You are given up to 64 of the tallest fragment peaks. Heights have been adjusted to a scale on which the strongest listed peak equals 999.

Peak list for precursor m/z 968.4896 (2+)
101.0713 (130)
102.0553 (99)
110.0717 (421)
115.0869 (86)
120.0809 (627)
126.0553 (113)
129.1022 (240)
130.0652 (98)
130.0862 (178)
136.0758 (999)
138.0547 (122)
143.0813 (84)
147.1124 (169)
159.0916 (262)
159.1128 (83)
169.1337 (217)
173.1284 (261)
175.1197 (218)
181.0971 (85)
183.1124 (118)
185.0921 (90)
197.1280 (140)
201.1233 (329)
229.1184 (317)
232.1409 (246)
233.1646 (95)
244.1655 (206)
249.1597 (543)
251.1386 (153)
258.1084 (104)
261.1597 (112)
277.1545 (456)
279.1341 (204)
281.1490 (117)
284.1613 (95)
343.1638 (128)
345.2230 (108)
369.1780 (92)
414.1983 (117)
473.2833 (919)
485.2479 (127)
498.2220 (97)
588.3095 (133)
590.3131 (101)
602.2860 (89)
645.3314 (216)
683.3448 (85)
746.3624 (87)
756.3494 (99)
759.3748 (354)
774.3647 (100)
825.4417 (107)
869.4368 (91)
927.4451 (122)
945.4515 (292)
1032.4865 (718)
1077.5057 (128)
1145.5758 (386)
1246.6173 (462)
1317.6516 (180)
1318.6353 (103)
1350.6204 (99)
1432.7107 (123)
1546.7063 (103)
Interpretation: LYLDNATLSWNGN(+0.98)GAIGR (90%)
Modified residues: deamidation on N13
Intensity explained: 59%
Bonds covered: 13 of 17
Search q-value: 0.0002
Protein match: NTF2-related export protein (Nxt1, Q9V3H8)
Observed mass: 1934.965 Da
Stretches of unproven order: L1-Y2, L3-N5, G14-A15
Peak labels: 175.1197 -> y1, 232.1409 -> y2, 345.2230 -> y3, 473.2833 -> y5, 588.3095 -> y6, 645.3314 -> y7, 759.3748 -> y8, 945.4515 -> y9, 1032.4865 -> y10, 1145.5758 -> y11, 1246.6173 -> y12, 1317.6516 -> y13, 277.1545 -> b2, 602.2860 -> b5-17, 774.3647 -> b7-17, 249.1597 -> a2, 173.1284 -> internal-LS-28, 183.1124 -> internal-LS-18, 201.1233 -> internal-LS, 229.1184 -> internal-LD, 343.1638 -> internal-LDN, 414.1983 -> internal-LDNA, 136.0758 -> imm. Y, 159.0916 -> imm. W

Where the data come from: The origin of the sample is Drosophila melanogaster. Digestion enzyme: trypsin. The instrument in this experiment was Q Exactive; ions were fragmented by HCD.